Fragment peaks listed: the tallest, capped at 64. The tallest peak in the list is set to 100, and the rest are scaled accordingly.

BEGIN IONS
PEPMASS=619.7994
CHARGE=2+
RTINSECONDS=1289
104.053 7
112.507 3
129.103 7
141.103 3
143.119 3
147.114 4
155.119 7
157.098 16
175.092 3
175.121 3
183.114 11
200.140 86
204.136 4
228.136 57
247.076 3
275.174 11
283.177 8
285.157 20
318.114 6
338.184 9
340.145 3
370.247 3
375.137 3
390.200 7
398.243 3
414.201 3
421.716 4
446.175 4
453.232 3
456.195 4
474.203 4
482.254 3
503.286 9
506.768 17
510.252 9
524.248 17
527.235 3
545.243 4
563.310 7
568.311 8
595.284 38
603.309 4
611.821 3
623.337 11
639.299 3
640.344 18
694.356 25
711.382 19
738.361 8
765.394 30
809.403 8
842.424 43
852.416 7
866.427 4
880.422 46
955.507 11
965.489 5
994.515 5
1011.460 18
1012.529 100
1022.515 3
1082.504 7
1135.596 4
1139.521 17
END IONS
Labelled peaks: y1 175.121; y2 338.184; y4 524.248; y5 595.284; y6 694.356; y7 765.394; y8 880.422; y9 1011.460; y10 1082.504; y11 1139.521; b2 157.098; b3 228.136; b5 474.203; b6 545.243; b5-H2O 456.195; b6-H2O 527.235; a2 129.103; a3 200.140; int(MD) 247.076; int(AMD) 318.114; int(GAMD) 375.137; imm. M 104.053
Peptide: VGAMDAVAGEYR [99%]
Mods: none | Elemental formula: C52H83N15O18S | Share of listed intensity explained: 50% | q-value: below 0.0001 | Protein match: Uncharacterized protein (C3Y92_18460, A0A4V0YRA4) | Protein positions: 274-285 | Observed mass: 1237.584 Da
Likely interfering peptide: NIGIMAHIDAGK (2+, m/z 620.33): y1 147.114; y2 204.136; y3 275.174; b3 285.157; y4 390.200; b4 398.243; y5 503.286; y6 640.344; y7 711.382; y8 842.424; y9 955.507; b9 965.489; y10 1012.529

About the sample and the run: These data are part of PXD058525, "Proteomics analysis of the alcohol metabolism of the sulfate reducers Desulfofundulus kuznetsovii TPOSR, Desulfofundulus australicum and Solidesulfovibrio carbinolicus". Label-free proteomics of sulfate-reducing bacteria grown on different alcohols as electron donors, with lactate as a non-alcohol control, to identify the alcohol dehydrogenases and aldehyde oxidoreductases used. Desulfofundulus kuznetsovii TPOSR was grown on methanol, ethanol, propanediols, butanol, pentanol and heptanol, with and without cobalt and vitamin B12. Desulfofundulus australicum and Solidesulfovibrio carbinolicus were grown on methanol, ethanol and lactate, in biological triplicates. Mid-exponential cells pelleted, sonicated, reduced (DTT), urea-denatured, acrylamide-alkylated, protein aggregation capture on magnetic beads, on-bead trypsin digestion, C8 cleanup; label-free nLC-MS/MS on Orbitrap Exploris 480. Conditions of this sample: material: cells; genotype: wild type; treatment: electron donor: ethanol; dose: 20 mM; medium: sulfate basal medium with cobalt and vitamin B12; time: mid-exponential phase. The digestion used trypsin. The mass spectrometer used was Orbitrap Exploris 480, with HCD as the fragmentation method.